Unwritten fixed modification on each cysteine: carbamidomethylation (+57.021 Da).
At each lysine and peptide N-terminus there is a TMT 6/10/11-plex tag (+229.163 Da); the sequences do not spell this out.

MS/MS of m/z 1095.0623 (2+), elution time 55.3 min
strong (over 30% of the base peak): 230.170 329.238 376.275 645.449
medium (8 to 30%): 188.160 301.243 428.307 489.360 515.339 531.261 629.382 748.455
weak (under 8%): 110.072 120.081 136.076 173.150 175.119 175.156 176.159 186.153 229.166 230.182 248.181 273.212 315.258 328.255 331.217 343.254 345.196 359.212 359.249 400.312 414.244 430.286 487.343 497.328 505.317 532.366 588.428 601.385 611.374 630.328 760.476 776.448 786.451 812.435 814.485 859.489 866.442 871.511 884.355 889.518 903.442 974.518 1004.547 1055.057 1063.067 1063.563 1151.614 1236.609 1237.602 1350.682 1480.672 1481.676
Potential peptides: {"VVSNFM[+15.9949]DFDEN[+0.9840]GVLK": "99%"}
Modifications: oxidation on M6 and deamidation on N11
Calculated monoisotopic mass: 2188.1128 Da
Intensity explained: 81%
Bond coverage: 13 of 14
Protein match: Cytosolic 5'-nucleotidase 3A (Nt5c3a, Q9D020)
What each peak is: whole tag 230.170; b1 329.238; y1 376.275; y4 645.449; a1 301.243; b2 428.307; y2 489.360; b4 629.382; a5 748.455; b3 515.339; b7-CH4SO 974.518; y6 889.518; p-CH4SO++ 13C 1063.563; F immonium 120.081; b5 776.448; p-CH4SO++ 1063.067; a2 400.312; a4 601.385; y5 760.476; b11-CH4SO 13C 1481.676; a3 487.343; b3-H2O 497.328; y8 1151.614; b11-CH4SO 1480.672; y6-H2O 871.511; y3 588.428; b9-CH4SO 13C 1237.602; b4-H2O 611.374; b6-CH4SO 859.489; b9-CH4SO 1236.609; y1-NH3 359.249; y7 1004.547

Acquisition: Species of origin: Mus musculus. The sample: strain: C57BL/6 background; material: tibialis anterior muscle; health: mixed: healthy and Duchenne muscular dystrophy models; time: 16 weeks of age; multiplexed genotypes: wild type, mdx, mdx52 (3 mice each); fraction: IEF fraction 13. enzyme=trypsin. Instrument: Q Exactive; fragmentation: HCD.